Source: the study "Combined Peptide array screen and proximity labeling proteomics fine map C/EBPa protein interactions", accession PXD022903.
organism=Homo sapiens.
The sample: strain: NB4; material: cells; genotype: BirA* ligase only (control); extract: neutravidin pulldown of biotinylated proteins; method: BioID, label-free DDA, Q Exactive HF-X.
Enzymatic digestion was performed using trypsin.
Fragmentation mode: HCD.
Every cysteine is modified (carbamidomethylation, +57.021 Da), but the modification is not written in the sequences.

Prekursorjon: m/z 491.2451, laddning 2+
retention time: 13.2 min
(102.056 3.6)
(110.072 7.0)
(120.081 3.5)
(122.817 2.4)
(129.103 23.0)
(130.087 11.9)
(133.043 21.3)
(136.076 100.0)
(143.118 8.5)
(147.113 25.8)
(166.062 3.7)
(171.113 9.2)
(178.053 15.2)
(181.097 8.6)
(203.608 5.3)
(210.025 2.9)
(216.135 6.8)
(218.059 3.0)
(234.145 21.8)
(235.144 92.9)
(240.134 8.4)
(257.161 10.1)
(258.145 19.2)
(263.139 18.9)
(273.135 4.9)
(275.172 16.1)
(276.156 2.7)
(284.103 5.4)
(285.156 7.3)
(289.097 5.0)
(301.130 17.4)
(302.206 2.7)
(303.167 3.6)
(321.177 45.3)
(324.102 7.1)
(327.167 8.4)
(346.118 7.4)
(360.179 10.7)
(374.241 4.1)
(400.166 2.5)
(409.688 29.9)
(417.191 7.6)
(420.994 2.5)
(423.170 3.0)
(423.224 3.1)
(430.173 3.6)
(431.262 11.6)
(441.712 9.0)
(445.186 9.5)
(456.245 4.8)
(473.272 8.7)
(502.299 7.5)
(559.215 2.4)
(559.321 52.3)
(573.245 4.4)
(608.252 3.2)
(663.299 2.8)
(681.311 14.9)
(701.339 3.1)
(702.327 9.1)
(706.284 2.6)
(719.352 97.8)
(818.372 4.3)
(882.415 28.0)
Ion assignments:
y1+ 147.113
y2+ 275.172
y3+ 374.241
y4+ 431.262
y4++ 216.135
y5+ 502.299
y6+ 559.321
y7+ 719.352
y7++ 360.179
y8+ 882.415
y8++ 441.712
b2+ 263.139
b3+ 423.170
b6+ 608.252
y1-H2O+ 129.103
y1-NH3+ 130.087
y2-H2O+ 257.161
y2-NH3+ 258.145
y7-NH3+ 702.327
a2+ 235.144
internal-CG 218.059
internal-GVQ 285.156
internal-CGA 289.097
internal-YC 324.102
internal-CGAG 346.118
immonium C(cam) 133.043
immonium Y 136.076
Interpretation: VYCGAGVQK
Chance of being right: 99%
Formula: C42H68N12O13S | Calculated mass: 980.4750 Da | Mass error: +0.7 ppm | Matched intensity: 67% | Protein match: Protein-L-isoaspartate O-methyltransferase domain-containing protein 2 (PCMTD2, Q9NV79) | Protein positions: 163-171 | Taxon: Homo sapiens | Precursor neutral mass: 980.476 Da
Further peaks fit a co-eluting peptide: YHEEFEK, 2+, precursor 491.22. Ions: y2+ 276.156, b2+ 301.130, y3+ 423.224, b3+ 430.173, b4+ 559.215, y5+ 681.311, b5+ 706.284, y6+ 818.372